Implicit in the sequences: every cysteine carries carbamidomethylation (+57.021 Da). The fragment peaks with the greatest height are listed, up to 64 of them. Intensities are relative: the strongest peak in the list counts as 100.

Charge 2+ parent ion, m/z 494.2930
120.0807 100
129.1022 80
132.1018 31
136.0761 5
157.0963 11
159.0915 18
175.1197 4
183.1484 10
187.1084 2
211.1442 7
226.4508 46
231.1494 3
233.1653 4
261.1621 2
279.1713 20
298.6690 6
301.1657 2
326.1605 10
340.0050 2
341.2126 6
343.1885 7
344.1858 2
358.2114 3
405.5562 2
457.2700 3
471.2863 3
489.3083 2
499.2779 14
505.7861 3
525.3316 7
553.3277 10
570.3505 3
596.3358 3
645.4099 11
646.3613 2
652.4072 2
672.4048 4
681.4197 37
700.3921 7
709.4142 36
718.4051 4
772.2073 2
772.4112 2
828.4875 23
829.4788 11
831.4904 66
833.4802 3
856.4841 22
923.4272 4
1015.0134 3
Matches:
  GVWRPIFL, probability 0.99
Precursor mass error: +1.3 ppm | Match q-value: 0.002 | Species: Homo sapiens | Termini: one end was not made by the enzyme
Assigned peaks:
ion	m/z
y1+	132.1018
y2+	279.1713
y4+	489.3083
y5+	645.4099
y6+	831.4904
b2+	157.0963
b4+	499.2779
b5+	596.3358
b5++	298.6690
b6+	709.4142
b7+	856.4841
y2-H2O+	261.1621
y7-NH3++	457.2700
a2+	129.1022
a4+	471.2863
a6+	681.4197
a7+	828.4875
int(PI-CO)	183.1484
int(PI)	211.1442
int(WR)	343.1885
int(PIF)	358.2114
int(WRPI)	553.3277
F immonium	120.0807
W immonium	159.0915

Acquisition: The sample material stems from Homo sapiens. Conditions of this sample: material: decellularized placental extracellular matrix. The digesting enzyme was trypsin. Data acquired on Orbitrap Exploris 480.